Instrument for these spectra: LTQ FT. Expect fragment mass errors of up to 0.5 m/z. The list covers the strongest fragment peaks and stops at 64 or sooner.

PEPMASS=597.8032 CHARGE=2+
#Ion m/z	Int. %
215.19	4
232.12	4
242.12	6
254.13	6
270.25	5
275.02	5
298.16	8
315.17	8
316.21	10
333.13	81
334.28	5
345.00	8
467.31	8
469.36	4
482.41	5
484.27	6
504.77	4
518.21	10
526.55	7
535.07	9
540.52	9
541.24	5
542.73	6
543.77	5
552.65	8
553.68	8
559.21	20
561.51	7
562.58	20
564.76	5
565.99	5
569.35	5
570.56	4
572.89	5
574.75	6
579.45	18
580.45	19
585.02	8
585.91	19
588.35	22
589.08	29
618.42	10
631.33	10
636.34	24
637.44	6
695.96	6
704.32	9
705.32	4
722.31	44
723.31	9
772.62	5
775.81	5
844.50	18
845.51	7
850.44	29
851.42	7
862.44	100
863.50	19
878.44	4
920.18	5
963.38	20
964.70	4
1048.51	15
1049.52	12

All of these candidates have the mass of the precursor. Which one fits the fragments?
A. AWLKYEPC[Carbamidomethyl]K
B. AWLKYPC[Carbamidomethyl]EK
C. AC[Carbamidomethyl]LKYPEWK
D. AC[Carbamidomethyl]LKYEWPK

C fits best.

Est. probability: 99%
Matched peaks:
b2: 232.12
y2-H2O: 315.17
y2-NH3: 316.21
y2: 333.13
b3: 345.00
y7++: 482.41
y4-H2O: 541.24
y4: 559.21
y8++: 562.58
precursor-H2O++: 589.08
b5: 636.34
b5 iso1: 637.44
y5-H2O: 704.32
y5: 722.31
y5 iso1: 723.31
y6: 850.44
y6 iso1: 851.42
b7: 862.44
b7 iso1: 863.50
y7: 963.38
b8: 1048.51
b8 iso1: 1049.52